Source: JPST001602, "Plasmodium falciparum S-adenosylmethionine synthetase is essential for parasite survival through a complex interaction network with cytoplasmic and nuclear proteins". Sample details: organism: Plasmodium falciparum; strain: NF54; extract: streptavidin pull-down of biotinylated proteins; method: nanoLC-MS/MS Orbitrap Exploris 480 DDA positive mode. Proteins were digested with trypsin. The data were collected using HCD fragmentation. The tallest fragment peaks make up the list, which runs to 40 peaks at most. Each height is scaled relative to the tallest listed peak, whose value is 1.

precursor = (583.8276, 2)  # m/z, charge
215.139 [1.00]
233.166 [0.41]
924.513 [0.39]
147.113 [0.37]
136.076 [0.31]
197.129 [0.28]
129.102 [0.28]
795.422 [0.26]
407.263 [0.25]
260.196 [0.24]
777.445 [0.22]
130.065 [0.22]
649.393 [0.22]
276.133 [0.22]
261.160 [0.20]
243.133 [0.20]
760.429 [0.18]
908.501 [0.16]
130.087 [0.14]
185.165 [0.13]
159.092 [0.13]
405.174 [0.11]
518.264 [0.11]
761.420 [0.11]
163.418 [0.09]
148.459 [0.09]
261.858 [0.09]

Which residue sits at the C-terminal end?
K (lysine).

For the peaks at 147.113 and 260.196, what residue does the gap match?
It works out to 113.083, which fits leucine or isoleucine (L/I) (residue mass 113.084).

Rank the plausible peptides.
* EIFQEIFLK, 99%

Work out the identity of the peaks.
a2+ 215.139
IF-CO internal 233.166
y7+ 924.513
y1+ 147.113
y1-H2O+ 129.102
y3+ 407.263
y2+ 260.196
y6+ 777.445
y5+ 649.393
FQ internal 276.133
IF internal 261.160
b2+ 243.133
y6-NH3+ 760.429
y1-NH3+ 130.087
FQE internal 405.174
b4+ 518.264

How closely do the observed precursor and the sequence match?
Error +2.0 ppm vs. calculated m/z 583.8264.

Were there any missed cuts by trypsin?
Zero missed sites.